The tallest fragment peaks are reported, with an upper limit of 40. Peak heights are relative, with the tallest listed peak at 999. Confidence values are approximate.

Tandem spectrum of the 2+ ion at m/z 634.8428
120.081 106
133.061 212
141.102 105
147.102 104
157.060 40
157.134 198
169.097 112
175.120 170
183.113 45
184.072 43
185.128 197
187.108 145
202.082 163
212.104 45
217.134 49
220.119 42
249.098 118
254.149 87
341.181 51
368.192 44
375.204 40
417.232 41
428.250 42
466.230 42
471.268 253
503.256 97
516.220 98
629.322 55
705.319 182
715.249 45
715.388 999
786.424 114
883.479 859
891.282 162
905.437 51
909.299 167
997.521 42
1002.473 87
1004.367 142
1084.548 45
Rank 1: LASNPAPFPAGAR 99%
Calculated mass: 1267.6673 Da
Precursor error: +2.9 ppm
Bonds covered: 7 of 12
Organism: Homo sapiens
Matched peaks: 175.120: y1; 471.268: y5; 715.388: y7; 786.424: y8; 883.479: y9; 997.521: y10; 1084.548: y11; 185.128: b2; 254.149: b3-H2O; 368.192: b4-H2O; 466.230: b5-NH3; 157.134: a2; 141.102: int. PA-CO; 169.097: int. PA; 184.072: int. SN-H2O; 202.082: int. SN; 212.104: int. NP; 120.081: imm F

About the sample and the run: The sample was prepared from Homo sapiens. Sample conditions: strain: Hep3B; material: nuclear extract; genotype: stable Flag-OTUD5 overexpression; treatment: bait: Flag-OTUD5; medium: DMEM with 10% FBS; extract: anti-Flag M2 immunoprecipitation. The protein sample was treated with trypsin for digestion. Instrument = Q Exactive HF; fragmentation = HCD.